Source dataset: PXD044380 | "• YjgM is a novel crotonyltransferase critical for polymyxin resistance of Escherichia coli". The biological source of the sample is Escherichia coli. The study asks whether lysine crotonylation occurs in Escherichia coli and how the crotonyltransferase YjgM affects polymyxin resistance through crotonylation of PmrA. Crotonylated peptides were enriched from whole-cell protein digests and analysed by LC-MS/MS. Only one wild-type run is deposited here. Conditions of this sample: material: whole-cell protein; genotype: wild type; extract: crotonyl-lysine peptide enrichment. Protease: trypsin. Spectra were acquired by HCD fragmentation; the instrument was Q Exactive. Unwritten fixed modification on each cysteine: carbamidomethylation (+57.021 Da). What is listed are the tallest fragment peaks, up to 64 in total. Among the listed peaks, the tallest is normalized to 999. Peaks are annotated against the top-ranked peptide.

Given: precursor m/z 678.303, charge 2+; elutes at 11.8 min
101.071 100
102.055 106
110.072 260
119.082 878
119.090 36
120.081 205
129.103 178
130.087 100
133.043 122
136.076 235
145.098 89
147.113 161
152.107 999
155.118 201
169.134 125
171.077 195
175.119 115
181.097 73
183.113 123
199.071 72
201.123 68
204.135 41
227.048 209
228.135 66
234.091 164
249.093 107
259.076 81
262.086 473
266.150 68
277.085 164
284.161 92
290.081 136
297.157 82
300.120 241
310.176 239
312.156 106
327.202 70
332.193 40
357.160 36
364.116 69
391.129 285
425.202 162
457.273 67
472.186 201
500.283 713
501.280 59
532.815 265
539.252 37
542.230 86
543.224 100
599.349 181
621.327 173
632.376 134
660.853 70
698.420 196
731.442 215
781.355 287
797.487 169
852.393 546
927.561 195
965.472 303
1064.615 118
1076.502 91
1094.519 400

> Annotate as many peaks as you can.
ion	m/z
y1 +K	147.11
y2 +Y	310.18
y3 +D	425.20
y4 +K(+68.03)	621.33
y5 +C	781.36
y6 +A	852.39
y7 +L	965.47
y8 +E	1094.52
b2 +TC	262.09
b3 +E	391.13
y1-H2O	129.10
y1-NH3	130.09
y8-H2O	1076.50
y8-NH3²⁺	539.25
a2	234.09
int CK(+68.03)D	472.19
int ACK(+68.03)D	543.22
Imm-E	102.06
Imm-C(cam)	133.04
Imm-Y	136.08

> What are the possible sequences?
TCELACK(+68.03)DYK - 99%